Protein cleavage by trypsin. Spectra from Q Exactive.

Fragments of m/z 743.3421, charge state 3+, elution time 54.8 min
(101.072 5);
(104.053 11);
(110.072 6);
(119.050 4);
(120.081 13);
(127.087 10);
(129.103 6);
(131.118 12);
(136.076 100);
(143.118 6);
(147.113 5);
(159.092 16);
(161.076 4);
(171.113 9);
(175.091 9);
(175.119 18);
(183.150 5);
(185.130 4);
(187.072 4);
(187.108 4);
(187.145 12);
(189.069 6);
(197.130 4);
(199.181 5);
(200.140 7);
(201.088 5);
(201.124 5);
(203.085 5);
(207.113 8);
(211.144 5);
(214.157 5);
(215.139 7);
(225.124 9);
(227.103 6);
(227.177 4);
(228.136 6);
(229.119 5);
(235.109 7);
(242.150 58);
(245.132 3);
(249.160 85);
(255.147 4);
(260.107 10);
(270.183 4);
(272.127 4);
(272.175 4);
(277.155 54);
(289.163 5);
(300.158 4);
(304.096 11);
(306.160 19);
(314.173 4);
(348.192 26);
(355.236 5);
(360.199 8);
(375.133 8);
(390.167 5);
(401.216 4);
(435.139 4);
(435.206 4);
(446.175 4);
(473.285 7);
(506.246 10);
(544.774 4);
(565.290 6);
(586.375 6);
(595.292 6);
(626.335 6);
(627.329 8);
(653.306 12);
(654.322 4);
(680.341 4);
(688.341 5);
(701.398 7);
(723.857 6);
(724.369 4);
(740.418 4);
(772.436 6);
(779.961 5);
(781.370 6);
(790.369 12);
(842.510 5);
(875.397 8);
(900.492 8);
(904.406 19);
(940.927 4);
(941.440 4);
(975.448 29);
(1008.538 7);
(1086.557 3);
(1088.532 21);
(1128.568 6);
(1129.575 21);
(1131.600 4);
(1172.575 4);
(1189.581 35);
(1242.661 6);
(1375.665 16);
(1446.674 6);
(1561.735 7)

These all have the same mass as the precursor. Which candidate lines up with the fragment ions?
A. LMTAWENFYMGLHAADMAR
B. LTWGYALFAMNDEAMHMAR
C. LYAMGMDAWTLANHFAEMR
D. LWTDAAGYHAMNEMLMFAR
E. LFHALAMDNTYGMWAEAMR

Candidate C, LYAMGMDAWTLANHFAEMR.

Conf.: 0.99
Annotated peaks:
  104.053 Imm-M
  110.072 Imm-H
  120.081 Imm-F
  136.076 Imm-Y
  159.092 Imm-W
  161.076 MG-CO internal
  175.091 AM-CO internal
  175.119 y1
  185.130 LA internal
  187.072 DA internal
  187.145 TL-CO internal
  189.069 MG internal
  197.130 TL-H2O internal
  201.088 AE internal
  203.085 AM internal
  207.113 YA-CO internal
  215.139 TL internal
  235.109 YA internal
  249.160 a2
  260.107 AMG internal
  277.155 b2
  304.096 GMD internal
  306.160 y2
  348.192 b3
  375.133 GMDA internal
  401.216 WTL internal
  435.139 MGMD internal
  435.206 y3
  506.246 y4
  544.774 y9++
  595.292 y10++
  653.306 y5
  688.341 y11++
  723.857 y12++
  781.370 y13++
  790.369 y6
  875.397 y15++
  904.406 y7
  940.927 y16++
  975.448 y8
  1088.532 y9
  1172.575 y10-NH3
  1189.581 y10
  1375.665 y11
  1446.674 y12
  1561.735 y13